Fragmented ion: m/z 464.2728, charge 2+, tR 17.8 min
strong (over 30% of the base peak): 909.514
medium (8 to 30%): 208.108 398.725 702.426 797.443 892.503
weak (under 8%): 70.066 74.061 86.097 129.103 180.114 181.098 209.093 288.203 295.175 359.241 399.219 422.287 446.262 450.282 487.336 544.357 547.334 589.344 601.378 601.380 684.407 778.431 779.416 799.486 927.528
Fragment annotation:
288.203	y(2) +RL
359.241	y(3) +A
487.336	y(4) +K
544.357	y(5) +G
601.378	y(6) +G
702.426	y(7) +T
799.486	y(8) +P
398.725	b(8)^2
208.108	b(2)-H2O
209.093	b(2)-NH3
778.431	b(8)-H2O
779.416	b(8)-NH3
70.066	P immonium
74.061	T immonium
86.097	L/I immonium
Hits:
#1 QPTGGKARL [0.99]
Formula: C39H70N14O12
Theoretical neutral mass: 926.5298 Da
Error: +1.4 ppm
Backbone bonds with an ion: 8 of 8
Neutral mass: 926.531 Da
Order not shown by the fragments: none

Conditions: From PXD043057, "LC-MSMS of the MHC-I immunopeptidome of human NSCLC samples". Sample origin: Homo sapiens. Recorded for this sample: material: lung tumor tissue; clinical group: non-small cell lung carcinoma; extract: MHC class I immunoprecipitation (W6/32), eluted peptides. The peptides went into the measurement without being digested by a protease. Tandem mass spectra were obtained on orbitrap.